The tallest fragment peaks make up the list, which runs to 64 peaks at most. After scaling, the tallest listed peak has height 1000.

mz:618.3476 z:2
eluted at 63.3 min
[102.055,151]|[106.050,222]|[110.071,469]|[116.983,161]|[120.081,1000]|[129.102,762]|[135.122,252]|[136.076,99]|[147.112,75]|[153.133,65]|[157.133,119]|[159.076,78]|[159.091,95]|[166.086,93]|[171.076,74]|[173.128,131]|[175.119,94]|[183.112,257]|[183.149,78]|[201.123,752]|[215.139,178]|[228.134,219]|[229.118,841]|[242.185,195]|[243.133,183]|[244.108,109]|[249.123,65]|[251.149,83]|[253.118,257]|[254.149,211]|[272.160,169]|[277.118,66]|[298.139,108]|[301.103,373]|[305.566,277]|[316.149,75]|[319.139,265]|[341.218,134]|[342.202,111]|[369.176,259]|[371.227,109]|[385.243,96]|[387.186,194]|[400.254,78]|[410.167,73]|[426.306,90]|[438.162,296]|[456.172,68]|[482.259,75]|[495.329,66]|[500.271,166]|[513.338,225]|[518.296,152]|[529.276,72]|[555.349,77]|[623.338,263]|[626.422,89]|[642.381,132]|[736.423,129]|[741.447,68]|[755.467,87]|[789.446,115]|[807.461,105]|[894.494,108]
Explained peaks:
120.08  imm(F)
229.12  b2
201.12  a2
623.34  y5
253.12  y2
106.05  y1
254.15  internal LSA-H2O
387.19  internal DLSA
272.16  internal LSA
500.27  b5
518.30  internal KIEF
102.06  imm(E)
736.42  y6
789.45  y7-H2O
342.20  b3
371.23  b7²⁺
894.49  y8
298.14  internal DLS-H2O
807.46  y7
385.24  internal LSAI
426.31  internal AIKI
400.25  internal SAIK
482.26  b5-H2O
316.15  internal DLS
741.45  b7
Putative peptide: IDLSAIKIEFS
Reliability: 0.99
Chemical formula: C57H94N12O18 | Theoretical neutral mass: 1234.6809 Da | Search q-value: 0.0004 | Protein: Myosin light chain 1/3, skeletal muscle isoform (Myl1, P05977) | Organism: Mus musculus | Specificity: one end was not made by the enzyme | Order not fixed by the main ion series: I1-D2, I8-E9

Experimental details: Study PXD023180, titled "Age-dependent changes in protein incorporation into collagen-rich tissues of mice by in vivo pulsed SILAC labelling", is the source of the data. The sample was taken from Mus musculus. Conditions of this sample: treatment: pulsed SILAC heavy lysine diet. The proteins had been digested by trypsin. Fragmentation type: HCD.